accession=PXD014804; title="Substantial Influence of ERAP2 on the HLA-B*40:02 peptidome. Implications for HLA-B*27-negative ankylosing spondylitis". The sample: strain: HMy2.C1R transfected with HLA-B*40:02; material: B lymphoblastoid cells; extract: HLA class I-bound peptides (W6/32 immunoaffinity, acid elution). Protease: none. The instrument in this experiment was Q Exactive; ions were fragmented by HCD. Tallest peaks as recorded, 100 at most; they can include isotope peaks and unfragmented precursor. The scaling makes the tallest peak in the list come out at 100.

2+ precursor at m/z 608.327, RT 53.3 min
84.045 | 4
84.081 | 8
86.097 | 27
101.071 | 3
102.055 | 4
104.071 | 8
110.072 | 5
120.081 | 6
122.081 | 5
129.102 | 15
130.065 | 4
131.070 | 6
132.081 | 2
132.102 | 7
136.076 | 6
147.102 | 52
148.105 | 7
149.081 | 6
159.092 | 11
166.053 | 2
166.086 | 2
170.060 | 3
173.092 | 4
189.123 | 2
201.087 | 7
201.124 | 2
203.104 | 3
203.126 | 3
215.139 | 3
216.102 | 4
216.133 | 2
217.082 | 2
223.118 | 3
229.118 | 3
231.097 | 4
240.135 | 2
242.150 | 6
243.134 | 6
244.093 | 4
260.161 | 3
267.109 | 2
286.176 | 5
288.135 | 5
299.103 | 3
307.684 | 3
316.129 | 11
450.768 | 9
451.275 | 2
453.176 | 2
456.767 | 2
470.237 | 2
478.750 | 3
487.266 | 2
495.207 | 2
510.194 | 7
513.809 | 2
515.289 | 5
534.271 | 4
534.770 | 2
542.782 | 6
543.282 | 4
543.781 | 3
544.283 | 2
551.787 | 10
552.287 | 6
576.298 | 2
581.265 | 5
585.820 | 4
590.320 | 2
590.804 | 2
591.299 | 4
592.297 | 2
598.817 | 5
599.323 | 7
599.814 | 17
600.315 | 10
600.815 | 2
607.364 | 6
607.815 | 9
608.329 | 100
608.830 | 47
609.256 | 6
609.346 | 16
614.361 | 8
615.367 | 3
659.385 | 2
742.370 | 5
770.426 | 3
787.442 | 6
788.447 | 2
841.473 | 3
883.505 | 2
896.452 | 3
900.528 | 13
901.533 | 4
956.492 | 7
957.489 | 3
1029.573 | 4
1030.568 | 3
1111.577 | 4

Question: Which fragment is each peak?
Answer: [(132.102, "y1 +L"), (260.161, "y2 +Q"), (659.385, "y5 +RKD"), (787.442, "y6 +Q"), (900.528, "y7 +L"), (450.768, "y7^2"), (1029.573, "y8 +E"), (515.289, "y8^2"), (316.129, "b2 +WE"), (841.473, "b6"), (956.492, "b7 +D"), (478.750, "b7^2"), (542.782, "b8^2 +Q"), (242.150, "y2-18"), (243.134, "y2-17"), (883.505, "y7-17"), (470.237, "b7-17^2"), (534.271, "b8-17^2"), (288.135, "a2"), (599.323, "prec-18^2"), (599.814, "prec-17^2"), (608.329, "prec^2"), (84.045, "imm(E-18)"), (84.081, "imm(K-17)"), (86.097, "imm(L/I)"), (101.071, "imm(Q)"), (102.055, "imm(E)"), (159.092, "imm(W)"), (534.770, "b8-17^2 M+1"), (543.282, "b8^2 M+1"), (543.781, "b8^2 M+2"), (544.283, "b8^2 M+3"), (600.315, "prec-17^2 M+1"), (600.815, "prec-17^2 M+2"), (608.830, "prec^2 M+1"), (788.447, "y6 M+1"), (901.533, "y7 M+1"), (957.489, "b7 M+1"), (1030.568, "y8 M+1")]

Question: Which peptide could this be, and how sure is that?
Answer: WELQRKDQL [99%]

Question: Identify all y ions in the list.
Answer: y1, y2, y5, y6, y7 and y8.

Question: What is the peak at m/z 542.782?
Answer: m/z: 542.782 | Ion: b8^2 | Description: the first 8 residues (WELQRKDQ), charge 2+

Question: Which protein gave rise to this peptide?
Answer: WD repeat-containing protein 18 (WDR18, Q9BV38), residues 65 to 73.

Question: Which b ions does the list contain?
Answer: b2, b6, b7 and b8.